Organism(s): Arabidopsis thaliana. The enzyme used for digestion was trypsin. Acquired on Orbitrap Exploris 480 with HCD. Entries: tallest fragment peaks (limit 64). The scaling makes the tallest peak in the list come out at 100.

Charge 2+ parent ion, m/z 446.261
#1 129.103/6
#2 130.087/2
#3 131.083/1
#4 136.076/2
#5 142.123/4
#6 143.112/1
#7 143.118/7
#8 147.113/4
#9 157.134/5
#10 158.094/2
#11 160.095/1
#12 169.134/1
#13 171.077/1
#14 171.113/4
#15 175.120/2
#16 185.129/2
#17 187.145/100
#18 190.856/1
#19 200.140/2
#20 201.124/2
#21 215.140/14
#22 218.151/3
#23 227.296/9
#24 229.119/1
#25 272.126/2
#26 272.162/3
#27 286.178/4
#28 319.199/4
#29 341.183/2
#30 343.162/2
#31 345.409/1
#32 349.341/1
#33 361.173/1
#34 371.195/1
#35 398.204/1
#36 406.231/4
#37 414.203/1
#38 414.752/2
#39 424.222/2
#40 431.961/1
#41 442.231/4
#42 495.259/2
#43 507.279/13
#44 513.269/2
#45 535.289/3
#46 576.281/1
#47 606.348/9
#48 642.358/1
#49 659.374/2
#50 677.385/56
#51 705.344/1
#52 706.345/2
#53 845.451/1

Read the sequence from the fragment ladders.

The precursor, m/z 446.261 with charge state 2+, has neutral mass 890.507 Da.

Reading the y ions from the C-terminus, with water plus a proton (19.018) as the start:
y1 147.113: +128.095 = K
y2 218.151: +71.038 = A
y3 319.199: +101.048 = T
y4 406.231: +87.032 = S
y5 507.279: +101.048 = T
y6 606.348: +99.069 = V
y7 677.385: +71.037 = A
Mass difference, last y ion to MH+: 214.13 = a gap that may be L/I + T (this step gives no order)

Start at 1.007 (a proton) and follow the b series from the N-terminus:
b2 215.140: +214.133 = a gap that may be L/I + T (this step gives no order)
b3 286.178: +71.038 = A

Reading, N- to C-terminus: [214.133]AVTSTAK (unresolved stretches are given as masses).

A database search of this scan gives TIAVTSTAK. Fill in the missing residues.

Gap 214.133 -> TI (214.132)
Peptide mass: 890.507 Da (calculated).

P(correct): 0.99
Fragment ions: 147.113 y1+, 218.151 y2+, 319.199 y3+, 406.231 y4+, 507.279 y5+, 606.348 y6+, 677.385 y7+, 215.140 b2+, 286.178 b3+, 129.103 y1-H2O+, 130.087 y1-NH3+, 200.140 y2-H2O+, 201.124 y2-NH3+, 659.374 y7-H2O+, 187.145 a2+, 143.118 int(AV-CO), 157.134 int(IA-CO), 171.113 int(AV), 185.129 int(IA), 272.162 int(AVT), 361.173 int(TSTA)